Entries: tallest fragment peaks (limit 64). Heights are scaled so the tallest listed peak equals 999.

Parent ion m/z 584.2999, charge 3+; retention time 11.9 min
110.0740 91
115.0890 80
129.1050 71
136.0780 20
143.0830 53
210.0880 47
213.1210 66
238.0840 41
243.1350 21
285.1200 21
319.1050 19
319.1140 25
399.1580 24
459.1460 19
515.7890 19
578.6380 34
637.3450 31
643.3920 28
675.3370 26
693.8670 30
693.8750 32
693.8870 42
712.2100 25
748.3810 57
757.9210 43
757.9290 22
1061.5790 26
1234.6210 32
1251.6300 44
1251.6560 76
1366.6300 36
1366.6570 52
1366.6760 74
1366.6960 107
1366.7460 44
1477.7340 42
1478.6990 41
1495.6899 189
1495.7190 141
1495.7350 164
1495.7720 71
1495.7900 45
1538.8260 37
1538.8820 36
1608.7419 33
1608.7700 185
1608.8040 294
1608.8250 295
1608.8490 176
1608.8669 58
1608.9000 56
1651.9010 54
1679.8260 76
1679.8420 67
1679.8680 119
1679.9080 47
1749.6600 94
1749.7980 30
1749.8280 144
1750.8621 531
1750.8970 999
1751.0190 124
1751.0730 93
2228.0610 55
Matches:
1. AALEDNLARIRENHE	0.99
Mods: none; Calculated monoisotopic mass: 1749.8758 Da; Error: +1.2 ppm; Protein match: Mannosyl-oligosaccharide 1,2-alpha-mannosidase IA (MAN1A1, P33908); Location: 115-129; Protein's organism: Homo sapiens; Order not fixed by the main ion series: N6-E12, H14-E15
Matched peaks: imm. H 110.07, b2 143.08, y2 285.12, y3 399.16, y11-NH3^2+ 675.34, y10-NH3 1234.62, y10 1251.66, y11 1366.68, y12-H2O 1477.73, y12-NH3 1478.70, y12 1495.72, y13 1608.80, y14 1679.84

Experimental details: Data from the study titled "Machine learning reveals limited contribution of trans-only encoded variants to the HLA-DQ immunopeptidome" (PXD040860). The sample was taken from Homo sapiens. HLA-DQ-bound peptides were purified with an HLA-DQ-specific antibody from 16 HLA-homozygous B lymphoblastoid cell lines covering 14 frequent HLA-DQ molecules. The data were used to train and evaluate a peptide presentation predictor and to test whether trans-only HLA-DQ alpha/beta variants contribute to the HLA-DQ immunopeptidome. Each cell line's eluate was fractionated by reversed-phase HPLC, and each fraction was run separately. Sample conditions: run type: fraction series; strain: IHW09090; material: HLA-homozygous B lymphoblastoid cells; medium: RPMI with 15% fetal bovine serum and sodium pyruvate; extract: HLA-DQ-bound peptides (SPVL3 antibody affinity eluate); fraction: RP-HPLC fraction 20. These peptides were analyzed without prior protease digestion. Note that the instrument was TripleTOF 5600.